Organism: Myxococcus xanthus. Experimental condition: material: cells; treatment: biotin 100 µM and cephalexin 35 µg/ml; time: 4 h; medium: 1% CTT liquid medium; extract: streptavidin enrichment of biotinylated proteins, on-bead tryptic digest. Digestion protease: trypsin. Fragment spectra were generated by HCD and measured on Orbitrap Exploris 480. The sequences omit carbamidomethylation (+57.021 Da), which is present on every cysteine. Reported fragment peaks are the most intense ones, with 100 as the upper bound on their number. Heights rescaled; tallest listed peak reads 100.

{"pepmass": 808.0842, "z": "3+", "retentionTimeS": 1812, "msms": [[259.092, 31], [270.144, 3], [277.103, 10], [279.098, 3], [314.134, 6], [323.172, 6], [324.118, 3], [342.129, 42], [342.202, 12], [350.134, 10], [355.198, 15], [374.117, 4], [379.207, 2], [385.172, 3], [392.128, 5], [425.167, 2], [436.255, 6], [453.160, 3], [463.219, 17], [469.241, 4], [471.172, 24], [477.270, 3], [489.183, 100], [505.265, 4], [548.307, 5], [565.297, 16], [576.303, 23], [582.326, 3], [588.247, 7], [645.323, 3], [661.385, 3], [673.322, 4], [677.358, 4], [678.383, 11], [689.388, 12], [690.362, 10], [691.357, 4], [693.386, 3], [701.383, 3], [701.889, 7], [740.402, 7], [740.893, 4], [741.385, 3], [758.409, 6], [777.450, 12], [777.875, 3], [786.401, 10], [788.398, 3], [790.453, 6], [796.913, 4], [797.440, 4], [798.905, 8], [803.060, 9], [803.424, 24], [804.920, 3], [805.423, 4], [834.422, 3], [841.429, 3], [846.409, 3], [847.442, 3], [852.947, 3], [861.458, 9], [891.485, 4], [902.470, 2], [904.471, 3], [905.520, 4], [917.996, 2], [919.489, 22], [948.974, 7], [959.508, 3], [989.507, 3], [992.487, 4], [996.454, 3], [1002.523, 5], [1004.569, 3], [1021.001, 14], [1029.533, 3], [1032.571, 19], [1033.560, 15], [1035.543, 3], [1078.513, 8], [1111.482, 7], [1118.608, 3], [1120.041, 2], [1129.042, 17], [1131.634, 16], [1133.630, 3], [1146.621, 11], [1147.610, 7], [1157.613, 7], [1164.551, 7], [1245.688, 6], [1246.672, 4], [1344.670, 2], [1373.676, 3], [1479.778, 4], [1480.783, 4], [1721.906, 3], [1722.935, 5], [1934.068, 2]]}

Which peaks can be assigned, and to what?
259.092 = y2-H2O, 277.103 = y2, 323.172 = int PPQ, 324.118 = int PDE-H2O, 342.129 = int PDE, 342.202 = b3, 350.134 = int DYA, 355.198 = int PEK, 374.117 = y3-H2O, 392.128 = y3, 436.255 = int PPQI, 463.219 = int IDYA, 469.241 = int NPEK, 471.172 = y4-H2O, 477.270 = a4, 489.183 = y4, 505.265 = b4, 548.307 = a5, 565.297 = int PPQIE, 576.303 = b5, 588.247 = y5, 677.358 = int PEKPPQ, 678.383 = int PPQIEI, 689.388 = b6, 740.402 = b13 2+, 786.401 = b7-NH3, 803.424 = b7, 852.947 = b15-NH3 2+, 861.458 = b15 2+, 917.996 = b16 2+, 959.508 = y17 2+, 1029.533 = b9, 1157.613 = b10, 1479.778 = b13, 1480.783 = b13 isotope, 1721.906 = b15, 1934.068 = b17

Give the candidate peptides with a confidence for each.
IIDYALNPEKPPQIEIVPDEE - 0.95

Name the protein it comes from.
Uncharacterized protein (BHS09_22540, A0AAE6G280), residues 65 to 85 (not unique: other genes encoding it, 1).